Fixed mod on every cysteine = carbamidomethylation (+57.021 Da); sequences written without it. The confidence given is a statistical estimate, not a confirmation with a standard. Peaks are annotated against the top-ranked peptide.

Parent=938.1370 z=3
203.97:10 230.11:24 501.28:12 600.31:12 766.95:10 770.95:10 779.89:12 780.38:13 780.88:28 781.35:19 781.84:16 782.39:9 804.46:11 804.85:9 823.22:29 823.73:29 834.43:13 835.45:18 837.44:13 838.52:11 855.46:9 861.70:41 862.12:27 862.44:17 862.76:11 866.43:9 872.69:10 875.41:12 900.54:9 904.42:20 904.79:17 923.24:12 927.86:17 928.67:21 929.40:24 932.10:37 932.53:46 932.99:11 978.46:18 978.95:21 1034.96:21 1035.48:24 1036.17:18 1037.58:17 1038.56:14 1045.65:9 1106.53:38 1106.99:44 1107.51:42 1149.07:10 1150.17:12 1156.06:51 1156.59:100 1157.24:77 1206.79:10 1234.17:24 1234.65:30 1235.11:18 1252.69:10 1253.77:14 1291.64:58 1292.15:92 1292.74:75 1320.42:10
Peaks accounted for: 600.31 y5; 1150.17 y20^2+; 1206.79 y21^2+ +L; 1292.15 y23^2+ +GN; 862.12 y23^3+; 230.11 b2 +ND; 501.28 b9^2+; 1106.99 b20^2+; 837.44 b15^2+ or b8-NH3; 932.53 precursor-H2O^3+
Assignment: NDGNLKVIFPDAEMEDVNNPGLRVR
ID confidence: 90%
Modified residues: none | Precursor error: -2.9 ppm | Share of listed intensity explained: 19% | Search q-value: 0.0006 | Protein match: Mitochondrial tRNA methylthiotransferase CDK5RAP1 (CDK5RAP1, Q96SZ6) | Protein's organism: Homo sapiens | Observed mass: 2811.389 Da

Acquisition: The sample originates from Homo sapiens. Pilot clinical proteomics study testing whether proteins measured in residual ThinPrep cervical cytology samples (notably MCM3 and EVPL) can discriminate women with no lesion (NILM), ASC-US and low-grade lesion or worse (≥LSIL). These runs are the label-free DDA shotgun analyses of individual patient ThinPrep samples, measured in monthly batches on two Orbitrap instruments; targeted PRM was used for quantification. Experimental condition: material: cervical cytology cells (ThinPrep liquid-based sample); method: Orbitrap Fusion, DDA. The proteins had been digested by trypsin. Expect fragment mass errors of up to 0.5 m/z.